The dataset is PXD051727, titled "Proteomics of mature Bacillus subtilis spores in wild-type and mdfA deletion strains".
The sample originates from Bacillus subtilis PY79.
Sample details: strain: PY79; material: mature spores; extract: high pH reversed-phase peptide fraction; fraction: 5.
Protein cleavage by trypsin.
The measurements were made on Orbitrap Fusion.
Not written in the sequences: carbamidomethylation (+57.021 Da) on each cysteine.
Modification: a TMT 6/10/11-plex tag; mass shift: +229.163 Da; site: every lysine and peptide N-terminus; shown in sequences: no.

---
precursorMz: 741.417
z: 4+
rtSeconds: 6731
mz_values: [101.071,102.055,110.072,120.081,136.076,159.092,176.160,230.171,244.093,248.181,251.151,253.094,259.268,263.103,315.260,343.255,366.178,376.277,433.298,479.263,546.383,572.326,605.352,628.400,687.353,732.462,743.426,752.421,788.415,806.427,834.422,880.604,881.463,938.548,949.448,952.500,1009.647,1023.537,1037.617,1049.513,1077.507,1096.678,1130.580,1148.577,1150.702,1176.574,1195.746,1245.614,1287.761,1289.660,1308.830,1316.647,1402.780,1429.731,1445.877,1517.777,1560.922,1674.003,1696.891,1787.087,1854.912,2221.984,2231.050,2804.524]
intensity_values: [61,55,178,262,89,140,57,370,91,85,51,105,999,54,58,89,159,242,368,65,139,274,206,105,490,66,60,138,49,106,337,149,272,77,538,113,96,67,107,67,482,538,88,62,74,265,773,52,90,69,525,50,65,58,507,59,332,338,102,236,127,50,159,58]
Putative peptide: LGGDDFDQVIIDHLVSEFKK (prob. 99%)
Modifications: only the fixed ones; Formula: C127[13C]12H219N28[15N]3O39; Theoretical neutral mass: 2961.6420 Da; Matched intensity: 62%; Bond coverage: 16 of 19; Organism: Bacillus subtilis; Neutral mass: 2961.639 Da
Peak annotations:
376.277 y1
880.604 y3
1009.647 y4
1096.678 y5
1195.746 y6
1308.830 y7
1560.922 y9
1674.003 y10
1787.087 y11
343.255 b1
572.326 b4
687.353 b5
834.422 b6
949.448 b7
1077.507 b8
1176.574 b9
1289.660 b10
1517.777 b12
315.260 a1
806.427 a6
1049.513 a8
1148.577 a9
244.093 int. DQ
251.151 int. HL
253.094 int. DH
263.103 int. DF
366.178 int. IDH
479.263 int. IIDH
101.071 immonium Q
102.055 immonium E
110.072 immonium H
120.081 immonium F
230.171 whole tag